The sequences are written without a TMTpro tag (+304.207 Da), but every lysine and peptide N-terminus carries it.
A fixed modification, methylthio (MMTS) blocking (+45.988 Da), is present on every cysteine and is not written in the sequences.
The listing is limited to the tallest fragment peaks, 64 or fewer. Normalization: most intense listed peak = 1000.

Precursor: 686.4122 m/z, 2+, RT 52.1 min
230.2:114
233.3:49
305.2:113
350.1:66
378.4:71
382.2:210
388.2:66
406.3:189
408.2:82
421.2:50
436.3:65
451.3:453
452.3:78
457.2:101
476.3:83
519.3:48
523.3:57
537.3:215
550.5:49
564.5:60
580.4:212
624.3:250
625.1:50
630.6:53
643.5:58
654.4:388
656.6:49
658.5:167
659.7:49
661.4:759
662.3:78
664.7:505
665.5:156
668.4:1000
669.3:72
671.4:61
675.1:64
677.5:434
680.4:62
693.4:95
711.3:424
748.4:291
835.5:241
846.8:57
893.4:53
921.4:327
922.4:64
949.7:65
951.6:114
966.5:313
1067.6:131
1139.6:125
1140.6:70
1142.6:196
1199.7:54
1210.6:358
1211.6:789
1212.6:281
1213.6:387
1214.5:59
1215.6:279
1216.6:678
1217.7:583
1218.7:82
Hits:
- TMSSPIK (confident, 99%)
Mods: only the fixed ones
Elemental formula: C48[13C]14H108N10[15N]4O17S
Monoisotopic mass: 1370.8089 Da
Error: +0.7 ppm
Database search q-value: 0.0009
Neutral mass: 1370.810 Da
Residues whose order the peaks leave open: none
Fragment ions:
b1 406.3
y1 451.3
y1 isotope 452.3
b2-H2O 519.3
b2 537.3
y2 564.5
b3 624.3
y3-H2O 643.5
y3 661.4
y3 isotope 662.3
p-H2O(2+) 677.5
b4-H2O 693.4
b4 711.3
y4 748.4
y5 835.5
a6 893.4
b6 921.4
b6 isotope 922.4
y6 966.5

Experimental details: Sampled organism(s): Homo sapiens. Experimental condition: strain: neuroblastoma cell line expressing inducible ALK-BirA*; material: cells; extract: streptavidin pull-down of biotinylated proteins. Peptides were generated by digestion with trypsin. Fragment spectra were generated by CID and measured on Orbitrap Fusion Lumos. Fragment tolerance: 0.5 m/z.